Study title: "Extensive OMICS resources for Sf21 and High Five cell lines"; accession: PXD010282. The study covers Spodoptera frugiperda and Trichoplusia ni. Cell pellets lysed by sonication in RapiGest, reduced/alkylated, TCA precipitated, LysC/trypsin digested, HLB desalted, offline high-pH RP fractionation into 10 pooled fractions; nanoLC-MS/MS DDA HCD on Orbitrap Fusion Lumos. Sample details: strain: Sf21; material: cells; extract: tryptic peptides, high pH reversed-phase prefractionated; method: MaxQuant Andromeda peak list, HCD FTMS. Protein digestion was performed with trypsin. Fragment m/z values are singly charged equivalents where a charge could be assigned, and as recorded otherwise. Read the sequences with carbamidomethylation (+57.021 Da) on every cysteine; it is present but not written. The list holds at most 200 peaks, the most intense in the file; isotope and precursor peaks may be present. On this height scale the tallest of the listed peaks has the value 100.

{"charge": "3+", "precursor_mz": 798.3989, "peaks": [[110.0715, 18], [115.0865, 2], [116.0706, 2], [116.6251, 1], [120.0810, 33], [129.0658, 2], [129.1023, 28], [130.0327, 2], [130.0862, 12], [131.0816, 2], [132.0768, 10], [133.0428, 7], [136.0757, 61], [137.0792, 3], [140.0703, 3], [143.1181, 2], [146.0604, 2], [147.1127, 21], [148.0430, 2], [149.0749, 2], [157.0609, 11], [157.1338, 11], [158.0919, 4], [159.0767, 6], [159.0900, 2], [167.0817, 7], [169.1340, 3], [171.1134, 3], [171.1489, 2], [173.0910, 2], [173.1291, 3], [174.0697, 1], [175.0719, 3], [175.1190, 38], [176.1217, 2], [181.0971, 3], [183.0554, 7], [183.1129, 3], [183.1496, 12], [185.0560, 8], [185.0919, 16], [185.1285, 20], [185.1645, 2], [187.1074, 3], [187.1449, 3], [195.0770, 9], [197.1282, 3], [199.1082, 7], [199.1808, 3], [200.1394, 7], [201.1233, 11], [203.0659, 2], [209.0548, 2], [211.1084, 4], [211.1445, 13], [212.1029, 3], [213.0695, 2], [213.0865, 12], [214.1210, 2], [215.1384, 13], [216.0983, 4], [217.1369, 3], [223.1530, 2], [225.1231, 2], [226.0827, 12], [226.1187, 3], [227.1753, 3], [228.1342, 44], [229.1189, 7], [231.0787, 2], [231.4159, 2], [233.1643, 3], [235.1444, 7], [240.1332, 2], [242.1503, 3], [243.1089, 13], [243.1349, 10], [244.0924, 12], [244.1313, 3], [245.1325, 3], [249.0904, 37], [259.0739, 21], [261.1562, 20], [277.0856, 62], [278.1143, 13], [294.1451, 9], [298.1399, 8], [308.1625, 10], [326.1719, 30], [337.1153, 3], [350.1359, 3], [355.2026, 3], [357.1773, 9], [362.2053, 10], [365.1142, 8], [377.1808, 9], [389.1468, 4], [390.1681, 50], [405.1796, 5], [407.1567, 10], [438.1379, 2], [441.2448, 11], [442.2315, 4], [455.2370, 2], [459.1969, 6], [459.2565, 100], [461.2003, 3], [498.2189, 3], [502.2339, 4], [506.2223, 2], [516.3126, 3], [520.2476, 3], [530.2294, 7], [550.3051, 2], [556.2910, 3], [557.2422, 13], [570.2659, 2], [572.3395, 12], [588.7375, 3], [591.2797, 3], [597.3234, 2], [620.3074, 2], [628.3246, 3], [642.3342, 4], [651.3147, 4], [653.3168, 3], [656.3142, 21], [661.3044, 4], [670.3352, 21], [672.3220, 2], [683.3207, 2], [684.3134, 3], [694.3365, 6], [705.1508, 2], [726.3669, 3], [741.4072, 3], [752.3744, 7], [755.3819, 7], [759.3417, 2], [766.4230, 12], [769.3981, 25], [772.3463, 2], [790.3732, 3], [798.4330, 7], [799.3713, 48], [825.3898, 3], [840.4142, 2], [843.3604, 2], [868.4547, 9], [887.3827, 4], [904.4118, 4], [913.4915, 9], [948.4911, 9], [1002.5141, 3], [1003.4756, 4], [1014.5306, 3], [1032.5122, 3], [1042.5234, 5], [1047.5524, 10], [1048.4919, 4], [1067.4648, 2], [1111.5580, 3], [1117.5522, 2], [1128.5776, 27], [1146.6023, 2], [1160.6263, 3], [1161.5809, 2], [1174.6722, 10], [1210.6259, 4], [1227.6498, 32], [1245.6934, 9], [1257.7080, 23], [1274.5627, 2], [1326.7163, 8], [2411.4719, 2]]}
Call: M(+15.99)ELSALENYVVNTFGHIPTNK, probability 99%
Modifications: oxidation on M1; Elemental formula: C106H165N27O34S; Cleavages seen: 16 of 20; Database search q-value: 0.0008
Ions assigned: 147.1127 [y1+], 261.1562 [y2+], 131.0816 [y2++], 362.2053 [y3+], 459.2565 [y4+], 572.3395 [y5+], 355.2026 [y6++], 766.4230 [y7+], 913.4915 [y8+], 1014.5306 [y9+], 1128.5776 [y10+], 1227.6498 [y11+], 1326.7163 [y12+], 1002.5141 [y18++], 277.0856 [b2+], 390.1681 [b3+], 790.3732 [b7+], 904.4118 [b8+], 1067.4648 [b9+], 129.1023 [y1-H2O+], 130.0862 [y1-NH3+], 244.1313 [y2-NH3+], 173.0910 [y3-NH3++], 441.2448 [y4-H2O+], 442.2315 [y4-NH3+], 1111.5580 [y10-NH3+], 1210.6259 [y11-NH3+], 213.0865 [b2-CH4SO+], 259.0739 [b2-H2O+], 326.1719 [b3-CH4SO+], 459.1969 [b4-H2O+], 530.2294 [b5-H2O+], 597.3234 [b6-CH4SO+], 726.3669 [b7-CH4SO+], 772.3463 [b7-H2O+], 840.4142 [b8-CH4SO+], 887.3827 [b8-NH3+], 1003.4756 [b9-CH4SO+], 249.0904 [a2+], 157.1338 [internal AL-CO], 159.0767 [internal SA], 171.1134 [internal PT-CO], 173.1291 [internal LS-CO], 181.0971 [internal PT-H2O], 183.1129 [internal LS-H2O], 183.1496 [internal IP-CO], 185.1285 [internal AL], 199.1082 [internal PT], 201.1233 [internal LS], 211.1445 [internal IP], 214.1210 [internal VN], 215.1384 [internal EL-CO], 216.0983 [internal NT], 225.1231 [internal EL-H2O], 226.0827 [internal EN-H2O], 243.1349 [internal EL], 244.0924 [internal EN], 278.1143 [internal NY], 357.1773 [internal LEN], 377.1808 [internal NYV], 389.1468 [internal ENY-H2O], 407.1567 [internal ENY], 455.2370 [internal FGHI], 506.2223 [internal ENYV], 110.0715 [imm. H], 120.0810 [imm. F], 136.0757 [imm. Y], 137.0792 [imm. Y isotope]